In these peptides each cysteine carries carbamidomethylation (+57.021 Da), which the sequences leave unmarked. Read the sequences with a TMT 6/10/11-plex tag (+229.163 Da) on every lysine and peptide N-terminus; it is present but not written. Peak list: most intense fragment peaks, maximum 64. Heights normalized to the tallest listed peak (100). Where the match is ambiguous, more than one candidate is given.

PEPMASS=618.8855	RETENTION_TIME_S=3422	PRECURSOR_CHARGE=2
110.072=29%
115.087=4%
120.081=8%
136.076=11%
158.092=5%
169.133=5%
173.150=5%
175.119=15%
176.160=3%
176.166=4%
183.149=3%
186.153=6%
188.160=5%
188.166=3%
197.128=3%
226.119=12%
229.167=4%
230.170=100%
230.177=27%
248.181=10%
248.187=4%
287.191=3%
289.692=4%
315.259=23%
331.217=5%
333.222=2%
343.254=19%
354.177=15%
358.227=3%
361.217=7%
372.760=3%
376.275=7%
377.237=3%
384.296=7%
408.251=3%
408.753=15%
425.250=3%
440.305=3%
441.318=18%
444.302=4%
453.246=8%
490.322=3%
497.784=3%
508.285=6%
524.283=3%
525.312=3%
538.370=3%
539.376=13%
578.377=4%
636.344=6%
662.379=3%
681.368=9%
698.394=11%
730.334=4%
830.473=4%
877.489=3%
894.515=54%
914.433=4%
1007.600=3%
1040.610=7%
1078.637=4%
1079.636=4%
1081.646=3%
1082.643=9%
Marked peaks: 158.092 y_1-NH3, 175.119 y_1, 230.170 tag ion, 315.259 a_1, 343.254 b_1, 354.177 PQQ internal, 440.305 b_2, 453.246 VPQQ internal, 524.283 PQQVA internal, 539.376 b_3, 681.368 y_6-NH3, 698.394 y_6, 877.489 y_8-NH3, 894.515 y_8
Putative peptide: IPVPQQVAR - 98%
Chemical formula: C53[13C]4H98N15[15N]O14 | Error: +0.9 ppm | Matched intensity: 48% | Backbone bonds with an ion: 4 of 8 | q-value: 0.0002 | From protein: Leucine--tRNA ligase, mitochondrial (LARS2, Q15031) | Residues: 853-861 | Stretches of unproven order: P4-A8

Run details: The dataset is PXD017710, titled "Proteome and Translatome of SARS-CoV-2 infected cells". Species: Homo sapiens. Conditions of this sample: run type: fraction series; material: cells; fraction: 6. The proteins were cleaved with trypsin. The mass spectrometer used was Q Exactive HF, with HCD as the fragmentation method.